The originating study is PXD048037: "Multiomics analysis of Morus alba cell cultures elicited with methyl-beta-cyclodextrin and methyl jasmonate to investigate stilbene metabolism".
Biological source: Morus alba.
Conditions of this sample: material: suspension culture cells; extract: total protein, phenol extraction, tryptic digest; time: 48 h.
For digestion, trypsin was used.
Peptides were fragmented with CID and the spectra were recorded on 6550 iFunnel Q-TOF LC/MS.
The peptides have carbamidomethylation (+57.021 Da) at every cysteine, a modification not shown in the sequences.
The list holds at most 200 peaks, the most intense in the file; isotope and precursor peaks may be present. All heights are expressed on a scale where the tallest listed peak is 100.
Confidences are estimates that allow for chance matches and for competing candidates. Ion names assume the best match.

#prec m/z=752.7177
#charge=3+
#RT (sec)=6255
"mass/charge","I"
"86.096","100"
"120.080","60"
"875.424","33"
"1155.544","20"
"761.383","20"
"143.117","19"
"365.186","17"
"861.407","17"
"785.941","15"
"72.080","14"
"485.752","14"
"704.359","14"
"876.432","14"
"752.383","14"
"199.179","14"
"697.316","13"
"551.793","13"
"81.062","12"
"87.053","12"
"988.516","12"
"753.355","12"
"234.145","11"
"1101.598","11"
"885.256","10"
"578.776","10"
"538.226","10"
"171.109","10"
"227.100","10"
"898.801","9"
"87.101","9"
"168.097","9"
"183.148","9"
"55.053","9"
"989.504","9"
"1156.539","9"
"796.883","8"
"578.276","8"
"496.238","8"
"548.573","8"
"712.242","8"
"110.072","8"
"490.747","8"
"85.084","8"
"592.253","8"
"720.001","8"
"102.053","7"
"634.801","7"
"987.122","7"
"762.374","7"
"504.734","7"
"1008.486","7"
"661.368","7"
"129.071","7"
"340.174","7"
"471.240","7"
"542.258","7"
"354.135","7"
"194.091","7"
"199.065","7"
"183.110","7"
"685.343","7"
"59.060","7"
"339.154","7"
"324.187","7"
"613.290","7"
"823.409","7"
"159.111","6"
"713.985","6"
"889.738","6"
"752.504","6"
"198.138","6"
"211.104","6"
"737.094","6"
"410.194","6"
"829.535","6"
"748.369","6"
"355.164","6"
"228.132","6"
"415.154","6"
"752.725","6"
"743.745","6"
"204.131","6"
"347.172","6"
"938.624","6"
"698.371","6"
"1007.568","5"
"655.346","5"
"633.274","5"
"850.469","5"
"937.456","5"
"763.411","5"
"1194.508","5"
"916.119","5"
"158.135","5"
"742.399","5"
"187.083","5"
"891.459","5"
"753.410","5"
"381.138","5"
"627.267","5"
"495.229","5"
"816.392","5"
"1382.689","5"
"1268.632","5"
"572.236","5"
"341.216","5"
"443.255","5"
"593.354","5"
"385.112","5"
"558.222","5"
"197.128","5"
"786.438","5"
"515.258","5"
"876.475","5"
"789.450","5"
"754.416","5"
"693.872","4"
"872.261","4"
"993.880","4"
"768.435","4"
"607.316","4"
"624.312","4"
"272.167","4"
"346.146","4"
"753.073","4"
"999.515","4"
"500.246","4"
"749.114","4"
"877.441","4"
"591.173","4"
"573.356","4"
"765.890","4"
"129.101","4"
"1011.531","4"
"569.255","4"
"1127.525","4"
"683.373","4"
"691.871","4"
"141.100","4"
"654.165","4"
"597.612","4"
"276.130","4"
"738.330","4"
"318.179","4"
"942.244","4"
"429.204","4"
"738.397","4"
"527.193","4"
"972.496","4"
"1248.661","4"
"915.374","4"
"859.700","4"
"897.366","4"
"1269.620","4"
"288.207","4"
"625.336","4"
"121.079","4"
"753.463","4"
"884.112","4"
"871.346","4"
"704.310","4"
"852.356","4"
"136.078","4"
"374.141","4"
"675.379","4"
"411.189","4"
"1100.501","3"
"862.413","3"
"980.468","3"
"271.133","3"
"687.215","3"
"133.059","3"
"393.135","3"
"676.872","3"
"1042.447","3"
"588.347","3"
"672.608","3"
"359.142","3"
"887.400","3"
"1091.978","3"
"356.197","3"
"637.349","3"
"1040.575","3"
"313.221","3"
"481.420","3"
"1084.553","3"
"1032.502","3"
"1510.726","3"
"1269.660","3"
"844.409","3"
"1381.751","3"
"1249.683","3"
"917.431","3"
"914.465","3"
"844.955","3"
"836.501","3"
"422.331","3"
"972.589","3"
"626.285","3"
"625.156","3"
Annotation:
  234.145 y2 +SK
  365.186 y3 +M
  607.316 y5 +EI
  704.359 y6 +P
  761.383 y7 +G
  875.424 y8 +N
  988.516 y9 +I
  1101.598 y10 +L
  1248.661 y11 +F
  698.371 y12++ +F
  356.197 b4
  861.407 b9
  1008.486 b10 +F
  1155.544 b11 +F
  1268.632 b12 +L
  129.101 y1-H2O
  347.172 y3-H2O
  485.752 y9-H2O++
  1084.553 y10-NH3
  569.255 b6-NH3
  626.285 b7-NH3
  697.316 b8-NH3
  143.117 a2
  341.216 internal LIN
  72.080 immonium V
  86.096 immonium L/I
  120.080 immonium F
  862.413 b9 iso1
  876.432 y8 iso1
  877.441 y8 iso2
  1156.539 b11 iso1
Peptide: AVANETGAFFFLINGPEIMSK
Confidence: 0.90
Competing matches: none close
Share of listed intensity explained: 33%; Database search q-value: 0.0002; Observed mass: 2255.131 Da